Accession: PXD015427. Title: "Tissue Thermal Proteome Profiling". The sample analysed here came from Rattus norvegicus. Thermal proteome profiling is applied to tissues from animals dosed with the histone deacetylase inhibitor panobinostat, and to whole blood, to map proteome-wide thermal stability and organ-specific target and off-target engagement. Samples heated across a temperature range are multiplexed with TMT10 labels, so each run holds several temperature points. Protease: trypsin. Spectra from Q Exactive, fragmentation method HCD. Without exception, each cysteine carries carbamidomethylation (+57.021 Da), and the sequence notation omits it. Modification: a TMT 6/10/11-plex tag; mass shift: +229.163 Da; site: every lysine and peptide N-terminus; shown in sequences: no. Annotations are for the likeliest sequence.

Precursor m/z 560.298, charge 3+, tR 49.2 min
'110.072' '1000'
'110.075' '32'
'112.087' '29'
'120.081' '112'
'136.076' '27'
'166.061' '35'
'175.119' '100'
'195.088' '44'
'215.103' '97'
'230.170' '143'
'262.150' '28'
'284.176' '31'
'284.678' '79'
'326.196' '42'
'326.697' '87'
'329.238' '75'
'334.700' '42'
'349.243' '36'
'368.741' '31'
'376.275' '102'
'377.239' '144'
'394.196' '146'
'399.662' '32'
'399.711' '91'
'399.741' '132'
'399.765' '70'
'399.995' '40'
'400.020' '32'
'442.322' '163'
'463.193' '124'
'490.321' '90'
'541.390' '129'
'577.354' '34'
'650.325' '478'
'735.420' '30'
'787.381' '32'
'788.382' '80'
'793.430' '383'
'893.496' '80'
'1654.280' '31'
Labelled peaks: 110.072 [imm(H)]; 112.087 [imm(R-NH3)]; 120.081 [imm(F)]; 175.119 [y1]; 195.088 [int. HG]; 215.103 [int. DV]; 230.170 [tag ion]; 262.150 [y2]; 349.243 [a1]; 377.239 [b1]; 394.196 [y6++]; 463.193 [y3-NH3]; 490.321 [b2]; 577.354 [b3]; 650.325 [y5]; 787.381 [y6]; 793.430 [b5]
Candidates, best first:
1) FISTDVHGIW(+31.99)SR	0.90
Modifications: dioxidation on W10
Formula: C73[13C]4H116N19[15N]O22
Monoisotopic mass: 1677.8678 Da
Bonds covered: 8 of 11
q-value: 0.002
Protein's organism: Rattus norvegicus